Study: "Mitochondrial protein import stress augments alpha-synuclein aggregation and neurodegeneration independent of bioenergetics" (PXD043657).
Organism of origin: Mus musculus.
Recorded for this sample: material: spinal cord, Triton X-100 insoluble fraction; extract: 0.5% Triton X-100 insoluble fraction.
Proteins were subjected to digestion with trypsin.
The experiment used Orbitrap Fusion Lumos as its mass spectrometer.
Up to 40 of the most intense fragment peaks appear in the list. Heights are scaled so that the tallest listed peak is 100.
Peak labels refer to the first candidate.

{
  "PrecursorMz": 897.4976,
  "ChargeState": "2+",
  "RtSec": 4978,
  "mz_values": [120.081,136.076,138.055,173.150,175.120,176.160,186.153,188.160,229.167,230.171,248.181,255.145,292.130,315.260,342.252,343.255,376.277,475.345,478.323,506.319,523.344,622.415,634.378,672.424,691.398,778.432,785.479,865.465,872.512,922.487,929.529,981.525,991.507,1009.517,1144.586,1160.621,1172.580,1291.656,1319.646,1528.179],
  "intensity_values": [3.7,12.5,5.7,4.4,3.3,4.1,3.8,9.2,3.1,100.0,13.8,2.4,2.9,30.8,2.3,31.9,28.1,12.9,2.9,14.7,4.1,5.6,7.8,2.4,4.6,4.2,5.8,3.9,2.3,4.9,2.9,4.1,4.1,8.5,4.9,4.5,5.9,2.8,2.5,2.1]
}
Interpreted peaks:
120.081,imm F
136.076,imm Y
230.171,whole tag
292.130,int. YQ
315.260,a1
343.255,b1
376.277,y1
475.345,y2
478.323,a2
506.319,b2
622.415,y3
634.378,b3
691.398,b4
778.432,b5
785.479,y4
865.465,b6
872.512,y5
922.487,b7
929.529,y6
981.525,a8
991.507,b8-18
1009.517,b8
1144.586,a9
1160.621,y9
1172.580,b9
1291.656,a10
1319.646,b10
Call: [TMT6plex]-IYQGSSGSYFVK[TMT6plex] (99%)
Chemical formula: C78[13C]8H130N16[15N]2O23
Theoretical neutral mass: 1792.9765 Da
Precursor mass error: +2.3 ppm
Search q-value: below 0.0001
Organism: Mus musculus